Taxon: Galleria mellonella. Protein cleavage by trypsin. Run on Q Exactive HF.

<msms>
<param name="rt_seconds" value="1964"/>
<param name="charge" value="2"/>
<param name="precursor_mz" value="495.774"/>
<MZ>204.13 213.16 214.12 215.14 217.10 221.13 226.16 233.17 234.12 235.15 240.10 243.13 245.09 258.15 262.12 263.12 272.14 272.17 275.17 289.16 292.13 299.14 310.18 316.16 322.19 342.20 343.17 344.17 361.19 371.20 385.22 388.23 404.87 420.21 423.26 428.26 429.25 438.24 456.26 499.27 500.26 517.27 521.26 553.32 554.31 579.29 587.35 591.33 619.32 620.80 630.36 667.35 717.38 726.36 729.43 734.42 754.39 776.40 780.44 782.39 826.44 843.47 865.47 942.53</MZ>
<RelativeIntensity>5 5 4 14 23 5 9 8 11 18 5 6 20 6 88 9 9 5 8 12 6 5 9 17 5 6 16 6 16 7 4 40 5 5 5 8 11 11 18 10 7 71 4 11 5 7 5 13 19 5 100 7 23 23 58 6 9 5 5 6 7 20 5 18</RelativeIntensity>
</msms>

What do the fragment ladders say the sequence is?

The neutral mass of the precursor (m/z 495.774, 2+) is 989.533 Da.

The y series is read from the C-terminus and starts from water plus a proton (19.018):
y? 289.16: +270.14 = possibly N + R (order not shown)
y? 388.23: +99.07 = V
y? 517.27: +129.04 = E
y? 630.36: +113.09 = L/I
y? 729.43: +99.07 = V
y? 843.47: +114.04 = N
Delta mass, final y ion to intact peptide (MH+): 147.07 = F

The b series goes from the N-terminus, and its starting value is a proton (1.007):
b2 262.12: +261.11 = possibly F + N (order not shown)
b3 361.19: +99.07 = V

Partial sequence: FNVLEV[gap 270.14]. Leu and Ile weigh the same, so both are written L.

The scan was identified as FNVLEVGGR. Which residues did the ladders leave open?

270.14 Da is GGR, whose residues add up to 270.144.
Peptide mass: 989.529 Da (calculated).

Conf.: confident
Interpreted peaks: 630.36 = y6 | 262.12 = b2 | 517.27 = y5 | 729.43 = y7 | 388.23 = y4 | 843.47 = y8 | 245.09 = b2-NH3 | 456.26 = b4-H2O | 361.19 = b3 | 215.14 = internal LE-CO | 289.16 = y3 | 234.12 = a2 | 499.27 = y5-H2O | 272.14 = y3-NH3 | 826.44 = y8-NH3 | 371.20 = y4-NH3 | 342.20 = internal VLE | 243.13 = internal LE | 213.16 = internal VL | 214.12 = internal NV